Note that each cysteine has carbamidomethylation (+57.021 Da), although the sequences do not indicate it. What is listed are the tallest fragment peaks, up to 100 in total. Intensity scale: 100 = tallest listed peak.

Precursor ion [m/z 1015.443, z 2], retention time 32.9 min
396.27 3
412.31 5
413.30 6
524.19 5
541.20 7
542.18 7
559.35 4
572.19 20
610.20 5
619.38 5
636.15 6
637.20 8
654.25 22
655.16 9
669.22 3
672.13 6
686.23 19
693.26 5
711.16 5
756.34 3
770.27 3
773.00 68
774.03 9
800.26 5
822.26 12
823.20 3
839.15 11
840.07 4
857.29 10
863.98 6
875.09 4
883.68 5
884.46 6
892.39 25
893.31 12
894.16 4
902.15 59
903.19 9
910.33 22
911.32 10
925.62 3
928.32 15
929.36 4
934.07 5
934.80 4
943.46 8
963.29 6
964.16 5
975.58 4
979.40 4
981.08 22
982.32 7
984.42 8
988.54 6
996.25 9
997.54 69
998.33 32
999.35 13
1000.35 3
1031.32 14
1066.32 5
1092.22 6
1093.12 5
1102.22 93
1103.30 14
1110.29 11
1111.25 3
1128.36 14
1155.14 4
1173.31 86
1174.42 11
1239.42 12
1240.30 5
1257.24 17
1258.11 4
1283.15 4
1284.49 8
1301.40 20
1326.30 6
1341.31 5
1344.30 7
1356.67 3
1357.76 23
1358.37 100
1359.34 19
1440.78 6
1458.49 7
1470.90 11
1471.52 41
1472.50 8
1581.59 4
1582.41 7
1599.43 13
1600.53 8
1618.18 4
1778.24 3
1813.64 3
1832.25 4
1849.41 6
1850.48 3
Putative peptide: SGTGQQLGQAAEESNCCAR[+6.0201]
Est. probability: 99%
Also possible: n/a
Mods: a heavy SILAC label on R19
Matched intensity: 62%
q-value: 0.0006
Organism: Mus musculus
Precursor neutral mass: 2028.871 Da
Order taken from the database: S1-G2, T3-Q5, C16-R19
Peak assignments: [(541.20, "b6-18"), (542.18, "b6-17"), (572.19, "y4"), (654.25, "b7-18"), (672.13, "b7"), (686.23, "y5"), (711.16, "b8-18"), (773.00, "y6"), (774.03, "y6+i"), (800.26, "y14(2+)"), (839.15, "b9-18"), (840.07, "b9-18+i"), (857.29, "b9"), (902.15, "y7"), (903.19, "y7+i"), (910.33, "b10-18"), (911.32, "b10-18+i"), (928.32, "b10"), (929.36, "b10+i"), (943.46, "y17(2+)"), (999.35, "b11"), (1000.35, "b11+i"), (1031.32, "y8"), (1102.22, "y9"), (1103.30, "y9+i"), (1110.29, "b12-18"), (1128.36, "b12"), (1173.31, "y10"), (1174.42, "y10+i"), (1239.42, "b13-18"), (1301.40, "y11"), (1341.31, "y12-17"), (1358.37, "y12"), (1359.34, "y12+i"), (1458.49, "b15"), (1471.52, "y13"), (1472.50, "y13+i"), (1581.59, "y14-18"), (1599.43, "y14")]

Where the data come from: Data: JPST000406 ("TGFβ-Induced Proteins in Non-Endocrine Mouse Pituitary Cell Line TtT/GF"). The sample was taken from Mus musculus. The sample: strain: TtT/GF; material: cultured cells; silac mix: vehicle (light) and SB431542 TGFβ receptor I inhibitor (heavy); fraction: fraction 4. Proteins were proteolysed with trypsin. Which instrument? LTQ Orbitrap. Fragment masses are of low resolution, good to about 0.5 m/z.